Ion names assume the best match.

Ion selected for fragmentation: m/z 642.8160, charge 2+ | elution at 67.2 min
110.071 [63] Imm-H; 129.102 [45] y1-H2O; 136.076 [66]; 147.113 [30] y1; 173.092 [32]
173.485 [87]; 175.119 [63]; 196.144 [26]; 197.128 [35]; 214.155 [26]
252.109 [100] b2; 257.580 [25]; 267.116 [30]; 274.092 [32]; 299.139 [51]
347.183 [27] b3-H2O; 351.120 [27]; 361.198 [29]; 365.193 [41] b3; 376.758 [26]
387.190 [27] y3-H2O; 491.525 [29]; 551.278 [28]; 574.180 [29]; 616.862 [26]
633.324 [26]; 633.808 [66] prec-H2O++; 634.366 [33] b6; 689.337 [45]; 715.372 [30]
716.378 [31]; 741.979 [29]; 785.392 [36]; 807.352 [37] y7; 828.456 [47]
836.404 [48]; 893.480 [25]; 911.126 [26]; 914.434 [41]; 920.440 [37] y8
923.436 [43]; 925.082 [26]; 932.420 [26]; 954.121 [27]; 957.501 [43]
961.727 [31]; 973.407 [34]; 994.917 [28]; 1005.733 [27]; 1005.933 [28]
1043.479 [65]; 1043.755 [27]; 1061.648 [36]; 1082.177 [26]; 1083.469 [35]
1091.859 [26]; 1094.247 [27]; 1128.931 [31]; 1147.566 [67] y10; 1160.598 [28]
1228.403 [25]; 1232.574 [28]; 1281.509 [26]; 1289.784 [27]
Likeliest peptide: HNLLGVMDEEK (confidence 99%)
Theoretical neutral mass: 1283.6180 Da
Mass error: -0.4 ppm
Matched intensity: 24%
Cleavages seen: 6 of 10
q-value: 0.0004
Order taken from the database: G5-V6, M7-E10

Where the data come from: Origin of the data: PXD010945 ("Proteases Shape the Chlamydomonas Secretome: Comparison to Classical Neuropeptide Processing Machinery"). Species of origin: Chlamydomonas reinhardtii. Conditions of this sample: material: soluble secretome of mating gametes; extract: SDS-PAGE gel slice, tryptic digest. The peptides come from proteins digested with trypsin. MS instrument: Orbitrap Fusion.